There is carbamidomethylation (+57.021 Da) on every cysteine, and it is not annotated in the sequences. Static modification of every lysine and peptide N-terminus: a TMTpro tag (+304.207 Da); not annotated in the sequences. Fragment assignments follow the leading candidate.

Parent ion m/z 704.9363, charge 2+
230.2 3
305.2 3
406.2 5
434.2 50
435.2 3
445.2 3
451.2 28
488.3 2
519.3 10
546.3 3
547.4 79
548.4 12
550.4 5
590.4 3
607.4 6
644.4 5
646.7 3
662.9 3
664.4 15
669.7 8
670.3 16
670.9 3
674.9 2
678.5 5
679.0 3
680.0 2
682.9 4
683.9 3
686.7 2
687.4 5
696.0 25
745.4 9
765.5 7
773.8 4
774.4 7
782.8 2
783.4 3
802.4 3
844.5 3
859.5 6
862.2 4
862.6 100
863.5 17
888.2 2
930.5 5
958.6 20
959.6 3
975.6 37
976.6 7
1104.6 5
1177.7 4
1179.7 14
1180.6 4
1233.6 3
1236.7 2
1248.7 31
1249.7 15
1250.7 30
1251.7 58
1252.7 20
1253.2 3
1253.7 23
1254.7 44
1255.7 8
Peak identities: y6 at 862.6, b2 at 547.4, b1 at 434.2, y7 at 975.6, y1 at 451.2, precursor-H2O^2 at 696.0, b7 at 958.6, y6 iso1 at 863.5, y4 at 664.4, b2 iso1 at 548.4, a2 at 519.3, b4 at 745.4, y7 iso1 at 976.6, y5 at 765.5, b6 at 859.5, y3 at 607.4, b3 at 644.4, y2 at 550.4, a7 at 930.5, a1 at 406.2, b7 iso1 at 959.6, b5 at 802.4, b1 iso1 at 435.2, y6-H2O at 844.5, y3-NH3 at 590.4, y7^2 at 488.3
Top hit: ELPTGGVK
ID confidence: 99%
Modifications: only the fixed ones; Calculated monoisotopic mass: 1407.8583 Da; Share of listed intensity explained: 56%; Bonds covered: 7 of 7; Source protein: ABC transporter (Iron.B12.siderophore.hemin), periplasmic substrate-binding component (KY5_0613c, A0A291Q1L7); Taxon: Streptomyces formicae; Measured neutral mass: 1407.858 Da

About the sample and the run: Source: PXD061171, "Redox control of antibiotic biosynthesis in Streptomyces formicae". Organism(s): Streptomyces formicae. Sample conditions: material: whole-cell biomass; medium: SFM agar; time: 5 days growth. Protein digestion was performed with trypsin. How were the spectra acquired? On Orbitrap Eclipse, using CID. Low-resolution MS/MS; allow 0.5 m/z on fragment masses.